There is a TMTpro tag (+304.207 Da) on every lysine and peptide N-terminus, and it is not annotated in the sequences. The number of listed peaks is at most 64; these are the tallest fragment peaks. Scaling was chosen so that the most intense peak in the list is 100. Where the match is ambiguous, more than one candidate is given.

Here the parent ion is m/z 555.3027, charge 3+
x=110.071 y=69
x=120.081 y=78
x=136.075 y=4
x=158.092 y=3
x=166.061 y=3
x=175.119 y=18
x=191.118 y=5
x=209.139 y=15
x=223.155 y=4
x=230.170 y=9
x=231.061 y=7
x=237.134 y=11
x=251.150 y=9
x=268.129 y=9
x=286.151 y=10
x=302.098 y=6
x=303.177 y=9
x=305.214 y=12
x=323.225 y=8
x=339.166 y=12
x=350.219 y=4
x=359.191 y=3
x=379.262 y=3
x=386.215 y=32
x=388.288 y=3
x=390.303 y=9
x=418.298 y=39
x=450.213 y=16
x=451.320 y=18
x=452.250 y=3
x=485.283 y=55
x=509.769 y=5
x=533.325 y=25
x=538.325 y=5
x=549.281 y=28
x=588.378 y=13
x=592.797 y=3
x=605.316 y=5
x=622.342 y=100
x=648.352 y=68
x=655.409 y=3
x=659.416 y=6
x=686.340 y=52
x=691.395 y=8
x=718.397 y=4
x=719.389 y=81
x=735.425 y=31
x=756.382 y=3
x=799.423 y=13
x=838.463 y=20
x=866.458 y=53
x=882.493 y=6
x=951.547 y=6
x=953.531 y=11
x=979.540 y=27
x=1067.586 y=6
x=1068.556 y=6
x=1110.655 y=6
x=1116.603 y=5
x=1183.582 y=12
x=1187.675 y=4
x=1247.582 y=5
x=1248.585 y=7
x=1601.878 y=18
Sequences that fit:
1. INDAFLHVM[Oxidation]QR, high
Modifications: oxidation on M9; Elemental formula: C67[13C]7H119N19[15N]2O20S; Precursor mass error: +1.6 ppm; Bond coverage: 7 of 10; Organism: Mus musculus; Observed mass: 1662.886 Da
Peak annotations:
110.071	imm. H
120.081	imm. F
158.092	y1-NH3
175.119	y1
286.151	y2-NH3
303.177	y2
305.214	whole tag
350.219	int. LHV
386.215	y3-CH4SO
390.303	a1
418.298	b1
450.213	y3
485.283	y4-CH4SO
549.281	y4
622.342	y5-CH4SO
686.340	y5
735.425	y6-CH4SO
799.423	y6
882.493	y7-CH4SO
953.531	y8-CH4SO
1068.556	y9-CH4SO

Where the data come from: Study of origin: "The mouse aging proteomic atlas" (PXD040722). The sample material stems from Mus musculus. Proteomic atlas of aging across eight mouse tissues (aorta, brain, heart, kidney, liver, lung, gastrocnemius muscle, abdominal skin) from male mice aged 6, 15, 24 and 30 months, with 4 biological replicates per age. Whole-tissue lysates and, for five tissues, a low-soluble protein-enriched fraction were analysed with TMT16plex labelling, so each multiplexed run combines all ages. Sample details: strain: C57BL/6J; genotype: wild type; mixed in run: ages 6, 15, 24 and 30 months. Proteins were digested with trypsin. MS instrument: Orbitrap Fusion Lumos.